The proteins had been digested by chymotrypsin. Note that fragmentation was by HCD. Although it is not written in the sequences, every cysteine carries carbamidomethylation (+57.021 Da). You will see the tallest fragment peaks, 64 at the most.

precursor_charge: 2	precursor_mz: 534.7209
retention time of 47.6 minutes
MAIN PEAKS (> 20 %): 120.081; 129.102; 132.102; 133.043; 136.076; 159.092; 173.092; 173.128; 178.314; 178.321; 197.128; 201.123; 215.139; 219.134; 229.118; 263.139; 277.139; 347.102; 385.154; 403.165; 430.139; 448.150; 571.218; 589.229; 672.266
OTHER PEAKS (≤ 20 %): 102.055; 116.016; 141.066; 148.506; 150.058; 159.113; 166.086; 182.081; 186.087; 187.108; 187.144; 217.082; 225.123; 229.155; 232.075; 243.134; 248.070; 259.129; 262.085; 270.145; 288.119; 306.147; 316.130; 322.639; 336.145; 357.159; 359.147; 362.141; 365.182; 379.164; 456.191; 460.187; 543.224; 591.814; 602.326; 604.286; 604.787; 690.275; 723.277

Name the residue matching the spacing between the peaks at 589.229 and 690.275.
gap=101.046; residue=threonine (T); residue mass=101.048

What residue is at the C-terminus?
It is leucine or isoleucine (L/I).

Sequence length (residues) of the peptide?
Peptide length = 9 residues.

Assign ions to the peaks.
102.055 → a1
132.102 → y1
133.043 → imm(C(cam))
201.123 → y2-H2O
215.139 → a2
219.134 → y2
225.123 → b2-H2O
243.134 → b2
288.119 → ADT internal
347.102 → CAD internal
379.164 → y3
385.154 → b3-H2O
403.165 → b3
448.150 → CADT internal
456.191 → b4-H2O
460.187 → LCAD internal
571.218 → b5-H2O
589.229 → b5
672.266 → b6-H2O
690.275 → b6

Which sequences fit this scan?
ELCADTCSL
Chance of being right: 99%
Also possible: none close

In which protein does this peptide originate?
IgGFc-binding protein (FCGBP, Q9Y6R7), residues 1539 to 1547.

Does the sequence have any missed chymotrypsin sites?
The chain stayed uncut after L2, which makes 1.

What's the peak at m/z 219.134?
The ion y2 gives the peak at m/z 219.134; it corresponds to the last 2 residues (SL), charge 1+.